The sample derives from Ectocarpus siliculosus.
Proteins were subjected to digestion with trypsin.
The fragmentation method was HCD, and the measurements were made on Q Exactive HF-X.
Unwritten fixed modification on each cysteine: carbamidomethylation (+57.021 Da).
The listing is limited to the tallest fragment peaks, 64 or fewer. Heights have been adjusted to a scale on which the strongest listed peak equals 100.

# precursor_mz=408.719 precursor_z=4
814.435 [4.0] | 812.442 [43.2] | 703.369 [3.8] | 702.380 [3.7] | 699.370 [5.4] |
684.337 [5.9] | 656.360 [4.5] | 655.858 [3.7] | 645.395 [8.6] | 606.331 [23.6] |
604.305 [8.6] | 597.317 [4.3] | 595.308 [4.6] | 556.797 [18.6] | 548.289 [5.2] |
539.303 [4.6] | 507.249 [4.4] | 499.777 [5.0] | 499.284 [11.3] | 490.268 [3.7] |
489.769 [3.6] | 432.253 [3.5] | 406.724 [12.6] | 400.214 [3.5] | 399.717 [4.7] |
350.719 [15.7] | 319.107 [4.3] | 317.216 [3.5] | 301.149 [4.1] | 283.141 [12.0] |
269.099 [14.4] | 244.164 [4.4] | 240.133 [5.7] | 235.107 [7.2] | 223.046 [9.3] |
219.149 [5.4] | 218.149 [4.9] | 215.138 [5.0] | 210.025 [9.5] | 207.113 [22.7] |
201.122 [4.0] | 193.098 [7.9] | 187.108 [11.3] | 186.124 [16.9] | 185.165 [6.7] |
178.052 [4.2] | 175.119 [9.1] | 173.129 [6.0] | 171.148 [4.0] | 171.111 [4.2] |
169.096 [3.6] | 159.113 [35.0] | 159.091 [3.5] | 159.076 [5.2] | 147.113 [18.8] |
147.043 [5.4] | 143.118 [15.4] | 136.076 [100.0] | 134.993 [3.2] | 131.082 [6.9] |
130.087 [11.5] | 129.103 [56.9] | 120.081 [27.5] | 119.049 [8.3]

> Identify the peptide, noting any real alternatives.
YASVVDGKPERPWK
How sure: 0.99

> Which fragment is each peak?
{"147.113": "y1 +K", "812.442": "y6", "406.724": "y6^2", "499.284": "y8^2 +GK", "556.797": "y9^2 +D", "606.331": "y10^2 +V", "655.858": "y11^2 +V", "699.370": "y12^2 +S", "490.268": "y13^3 +A", "235.107": "b2 +YA", "129.103": "y1-18", "130.087": "y1-17", "548.289": "y9-17^2", "597.317": "y10-18^2", "207.113": "a2", "131.082": "AS-28 internal", "159.076": "AS internal", "159.113": "SV-28 internal", "169.096": "SV-18 internal", "186.124": "GK internal", "187.108": "SV internal", "301.149": "DGK internal", "136.076": "immonium Y", "159.091": "immonium W", "656.360": "y11^2 iso1"}

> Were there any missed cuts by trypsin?
None were missed.

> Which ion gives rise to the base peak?
The signal at m/z 136.076 corresponds to immonium Y, namely the immonium ion of tyrosine.